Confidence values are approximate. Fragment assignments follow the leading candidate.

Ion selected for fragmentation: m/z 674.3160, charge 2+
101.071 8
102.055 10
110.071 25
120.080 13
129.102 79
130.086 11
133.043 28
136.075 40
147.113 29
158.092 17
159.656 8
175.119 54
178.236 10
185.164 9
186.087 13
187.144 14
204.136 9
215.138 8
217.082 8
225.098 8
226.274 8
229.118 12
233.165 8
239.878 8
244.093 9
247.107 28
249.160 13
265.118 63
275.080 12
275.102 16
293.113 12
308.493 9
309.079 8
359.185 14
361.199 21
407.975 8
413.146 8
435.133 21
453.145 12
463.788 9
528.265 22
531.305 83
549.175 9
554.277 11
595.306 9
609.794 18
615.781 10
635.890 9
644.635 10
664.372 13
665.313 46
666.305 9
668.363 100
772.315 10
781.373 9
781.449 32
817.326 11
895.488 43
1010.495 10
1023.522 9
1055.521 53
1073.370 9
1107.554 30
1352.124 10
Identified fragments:
175.119: y1+ +R
361.199: y2+ +W
531.305: y4+ +GL
668.363: y5+ +H
781.449: y6+ +L
895.488: y7+ +N
1055.521: y8+ +C(+57.02)
528.265: y8++
609.794: y9++ +Y
293.113: b2+ +EY
453.145: b3+ +C(+57.02)
817.326: b6+ +NLH
158.092: y1-NH3+
275.102: b2-H2O+
435.133: b3-H2O+
549.175: b4-H2O+
102.055: a1+
265.118: a2+
665.313: p-H2O++
275.080: C(+57.02)N internal
110.071: immonium H
133.043: immonium C(cam)
136.075: immonium Y
Sequence: EYC(+57.02)NLHGLWR
Est. probability: 0.99
PTMs: carbamidomethylation on C3; Precursor mass error: -1.1 ppm; Matched intensity: 59%; Neutral mass: 1346.617 Da; Order not fixed by the main ion series: G7-L8

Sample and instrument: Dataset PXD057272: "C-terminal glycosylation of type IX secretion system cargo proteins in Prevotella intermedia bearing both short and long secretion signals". The biological material was derived from Prevotella intermedia ATCC 25611 = DSM 20706. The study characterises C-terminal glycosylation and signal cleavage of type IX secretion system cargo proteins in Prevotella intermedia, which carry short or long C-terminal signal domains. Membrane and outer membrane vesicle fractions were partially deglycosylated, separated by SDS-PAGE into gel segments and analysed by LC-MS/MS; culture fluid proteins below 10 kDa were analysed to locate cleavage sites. The sample: strain: ATCC 25611; medium: brain-heart infusion and tryptic soy broth with hemin, vitamin K and cysteine; time: 24 h growth. Digestion: trypsin. Instrument: Orbitrap Fusion Lumos.